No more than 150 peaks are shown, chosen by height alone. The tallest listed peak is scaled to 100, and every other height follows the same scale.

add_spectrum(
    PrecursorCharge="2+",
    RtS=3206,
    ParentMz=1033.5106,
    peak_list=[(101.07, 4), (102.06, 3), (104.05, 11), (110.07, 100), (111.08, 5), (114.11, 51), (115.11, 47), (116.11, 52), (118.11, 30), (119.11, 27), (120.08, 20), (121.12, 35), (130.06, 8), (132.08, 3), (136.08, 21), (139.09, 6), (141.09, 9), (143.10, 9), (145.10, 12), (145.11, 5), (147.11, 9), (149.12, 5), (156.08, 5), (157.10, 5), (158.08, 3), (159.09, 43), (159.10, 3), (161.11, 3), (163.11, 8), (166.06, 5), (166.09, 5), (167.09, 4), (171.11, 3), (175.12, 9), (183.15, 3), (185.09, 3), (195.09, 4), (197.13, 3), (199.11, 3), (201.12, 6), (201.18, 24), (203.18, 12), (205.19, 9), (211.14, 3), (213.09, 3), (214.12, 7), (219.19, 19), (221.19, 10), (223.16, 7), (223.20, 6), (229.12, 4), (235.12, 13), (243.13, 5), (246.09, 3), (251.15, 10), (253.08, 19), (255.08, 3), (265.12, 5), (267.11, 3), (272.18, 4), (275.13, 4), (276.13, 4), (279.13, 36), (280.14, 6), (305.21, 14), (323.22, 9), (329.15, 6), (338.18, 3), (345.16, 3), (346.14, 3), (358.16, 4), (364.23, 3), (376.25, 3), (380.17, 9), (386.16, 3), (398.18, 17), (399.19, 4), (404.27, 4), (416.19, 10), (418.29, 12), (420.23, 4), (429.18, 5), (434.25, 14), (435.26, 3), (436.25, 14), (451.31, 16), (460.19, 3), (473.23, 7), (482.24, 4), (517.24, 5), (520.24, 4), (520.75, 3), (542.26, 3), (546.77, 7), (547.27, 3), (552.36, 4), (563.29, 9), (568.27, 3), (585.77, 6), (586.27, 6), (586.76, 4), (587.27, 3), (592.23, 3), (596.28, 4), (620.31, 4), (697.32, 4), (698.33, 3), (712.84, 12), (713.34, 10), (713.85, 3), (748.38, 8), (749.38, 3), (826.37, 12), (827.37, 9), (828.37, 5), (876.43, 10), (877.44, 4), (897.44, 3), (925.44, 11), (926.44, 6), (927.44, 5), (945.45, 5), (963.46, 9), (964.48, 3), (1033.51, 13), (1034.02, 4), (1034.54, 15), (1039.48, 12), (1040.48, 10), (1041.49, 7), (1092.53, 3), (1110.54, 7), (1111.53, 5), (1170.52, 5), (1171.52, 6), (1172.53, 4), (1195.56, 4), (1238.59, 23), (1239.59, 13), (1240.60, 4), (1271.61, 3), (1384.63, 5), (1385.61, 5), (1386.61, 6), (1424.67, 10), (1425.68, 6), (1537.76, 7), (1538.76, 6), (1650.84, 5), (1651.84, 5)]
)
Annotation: 101.07 is Imm-Q, 102.06 is Imm-E, 110.07 is Imm-H, 111.08 is Imm-H isotope, 114.11 is tag reporter, 115.11 is tag reporter, 116.11 is tag reporter, 118.11 is tag reporter, 119.11 is tag reporter, 121.12 is tag reporter, 136.08 is Imm-Y, 159.09 is Imm-W, 279.13 is y2+, 280.14 is y2+ isotope, 364.23 is IIH internal, 398.18 is y3-H2O+, 399.19 is y3-H2O+ isotope, 416.19 is y3+, 434.25 is b1+, 435.26 is b1+ isotope, 563.29 is b2+, 620.31 is b3+, 748.38 is b4+, 749.38 is b4+ isotope, 876.43 is b5+, 877.44 is b5+ isotope, 945.45 is b6-H2O+, 963.46 is b6+, 1033.51 is parent++, 1034.02 is parent++ isotope, 1092.53 is b7-H2O+, 1110.54 is b7+, 1111.53 is b7+ isotope, 1238.59 is b8+, 1239.59 is b8+ isotope, 1240.60 is b8+ 2nd isotope, 1424.67 is b9+, 1425.68 is b9+ isotope, 1537.76 is b10+, 1538.76 is b10+ isotope, 1650.84 is b11+, 1651.84 is b11+ isotope
Top candidate: (itraq8)-EEGQQSFQWIIHPY
Probability correct: 99%
Chemical formula: C89[13C]7H136N23[15N]O27 | Calculated monoisotopic mass: 2065.0212 Da | Mass error: -7.0 ppm | Matched intensity: 49% | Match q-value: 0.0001 | Protein match: Bifunctional lysine-specific demethylase and histidyl-hydroxylase (C7M84_022073, A0A423U7N9) | Location: 189-202 | Protein's organism: Penaeus vannamei

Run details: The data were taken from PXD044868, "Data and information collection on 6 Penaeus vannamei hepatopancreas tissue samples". The sample comes from Penaeus vannamei. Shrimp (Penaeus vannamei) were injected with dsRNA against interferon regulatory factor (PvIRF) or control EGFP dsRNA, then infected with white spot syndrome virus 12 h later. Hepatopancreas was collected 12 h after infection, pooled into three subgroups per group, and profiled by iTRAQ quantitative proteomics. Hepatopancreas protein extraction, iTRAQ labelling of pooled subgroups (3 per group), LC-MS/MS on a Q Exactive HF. Sample details: material: hepatopancreas; treatment: white spot syndrome virus infection; time: 12 h post infection. The proteins underwent trypsin digestion. Spectra from Q Exactive HF.